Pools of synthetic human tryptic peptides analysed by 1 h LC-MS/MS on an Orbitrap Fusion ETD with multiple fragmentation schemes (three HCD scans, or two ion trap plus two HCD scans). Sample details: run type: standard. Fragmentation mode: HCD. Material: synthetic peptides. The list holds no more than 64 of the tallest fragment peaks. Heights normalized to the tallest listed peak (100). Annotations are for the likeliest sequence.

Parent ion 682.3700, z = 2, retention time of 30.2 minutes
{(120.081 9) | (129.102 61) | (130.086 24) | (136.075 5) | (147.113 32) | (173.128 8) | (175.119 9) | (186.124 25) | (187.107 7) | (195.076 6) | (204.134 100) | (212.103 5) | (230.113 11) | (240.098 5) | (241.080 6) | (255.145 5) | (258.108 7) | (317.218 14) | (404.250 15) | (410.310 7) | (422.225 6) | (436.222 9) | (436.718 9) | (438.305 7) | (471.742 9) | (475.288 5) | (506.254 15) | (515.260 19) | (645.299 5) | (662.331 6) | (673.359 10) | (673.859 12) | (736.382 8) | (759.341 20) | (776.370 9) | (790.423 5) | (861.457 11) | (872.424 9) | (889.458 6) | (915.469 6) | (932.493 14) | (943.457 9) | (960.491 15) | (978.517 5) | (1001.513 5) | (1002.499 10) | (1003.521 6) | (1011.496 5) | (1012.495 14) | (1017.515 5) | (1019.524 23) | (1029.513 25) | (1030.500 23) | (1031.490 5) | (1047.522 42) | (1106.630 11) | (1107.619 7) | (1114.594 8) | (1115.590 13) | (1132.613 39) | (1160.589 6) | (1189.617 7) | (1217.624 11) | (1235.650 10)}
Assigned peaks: 147.11 [y1] | 204.13 [y2] | 317.22 [y3] | 404.25 [y4] | 475.29 [y5] | 1106.63 [y10] | 258.11 [b2] | 662.33 [b5] | 776.37 [b6] | 889.46 [b7] | 960.49 [b8] | 1047.52 [b9] | 1217.62 [b11] | 129.10 [y1-H2O] | 130.09 [y1-NH3] | 186.12 [y2-H2O] | 187.11 [y2-NH3] | 240.10 [b2-H2O] | 241.08 [b2-NH3] | 645.30 [b5-NH3] | 759.34 [b6-NH3] | 872.42 [b7-NH3] | 436.22 [b7-H2O++] | 436.72 [b7-NH3++] | 943.46 [b8-NH3] | 471.74 [b8-H2O++] | 1029.51 [b9-H2O] | 1030.50 [b9-NH3] | 515.26 [b9-H2O++] | 230.11 [a2] | 861.46 [a7] | 932.49 [a8] | 1019.52 [a9] | 673.36 [parent-H2O++] | 673.86 [parent-NH3++] | 120.08 [Imm-F]
ID: QETFRNLASIGK, probability 99%
Modifications: none | Elemental formula: C59H98N18O19 | Mass error: -0.1 ppm | Share of listed intensity explained: 73% | Backbone bonds with an ion: 8 of 11 | Neutral mass: 1362.725 Da | Residues the ladder does not order: Q1-E2, T3-R5